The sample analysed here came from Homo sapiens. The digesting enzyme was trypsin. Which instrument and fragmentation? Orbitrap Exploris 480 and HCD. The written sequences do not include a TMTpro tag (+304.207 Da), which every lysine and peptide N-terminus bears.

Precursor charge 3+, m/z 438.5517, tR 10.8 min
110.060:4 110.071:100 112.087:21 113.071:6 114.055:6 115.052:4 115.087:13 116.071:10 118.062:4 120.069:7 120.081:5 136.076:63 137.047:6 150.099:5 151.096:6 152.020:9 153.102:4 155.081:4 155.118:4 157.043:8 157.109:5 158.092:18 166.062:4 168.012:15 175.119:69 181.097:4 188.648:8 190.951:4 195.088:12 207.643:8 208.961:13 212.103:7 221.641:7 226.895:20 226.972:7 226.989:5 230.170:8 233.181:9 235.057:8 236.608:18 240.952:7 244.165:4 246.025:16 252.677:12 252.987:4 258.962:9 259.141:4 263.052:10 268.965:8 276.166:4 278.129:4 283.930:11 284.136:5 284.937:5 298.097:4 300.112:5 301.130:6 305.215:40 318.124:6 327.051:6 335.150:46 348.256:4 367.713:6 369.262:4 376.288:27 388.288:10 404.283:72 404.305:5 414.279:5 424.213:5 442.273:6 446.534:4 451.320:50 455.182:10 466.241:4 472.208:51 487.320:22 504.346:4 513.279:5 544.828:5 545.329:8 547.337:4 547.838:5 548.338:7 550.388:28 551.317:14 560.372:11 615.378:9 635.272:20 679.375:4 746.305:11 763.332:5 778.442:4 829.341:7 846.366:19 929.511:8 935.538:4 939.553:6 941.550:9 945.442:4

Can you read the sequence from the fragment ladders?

Precursor neutral mass is 1312.633 Da (m/z 438.5517, charge state 3+).

y ladder, read from the C-terminal end, beginning with water plus a proton (19.018):
y1 175.119: +156.101 = R
y2 278.129: +103.010 = C
y3 335.150: +57.021 = G
y4 472.208: +137.058 = H
y5 635.272: +163.064 = Y
y6 763.332: +128.060 = Q
Final y -> MH+: 550.31 = perhaps M(+15.99) + V, after taking off the terminal +304.21 (order unknown)

b series, N-terminal residue first, counted from a proton (1.007):
b1 404.283: +403.276 = V with the terminal +304.21
b2 551.317: +147.034 = M(+15.99)
b3 679.375: +128.058 = Q

The peptide assignment is VM(+15.99)QYHGCR, for which the calculated mass is 1312.634 Da.

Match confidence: 99%
Peak assignments:
y1 175.119
y2 278.129
y3 335.150
y4 472.208
y4²⁺ 236.608
y5 635.272
y6 763.332
b1 404.283
b2 551.317
b3 679.375
y1-H2O 157.109
y1-NH3 158.092
y3-NH3 318.124
y4-NH3 455.182
y6-NH3 746.305
y7-CH4SO 846.366
b2-CH4SO 487.320
b3-CH4SO 615.378
b4-CH4SO 778.442
a1 376.288
HG internal 195.088
HGC internal 298.097
YH internal 301.130
Imm-H 110.071
Imm-R-NH3 112.087
Imm-Y 136.076
whole tag 305.215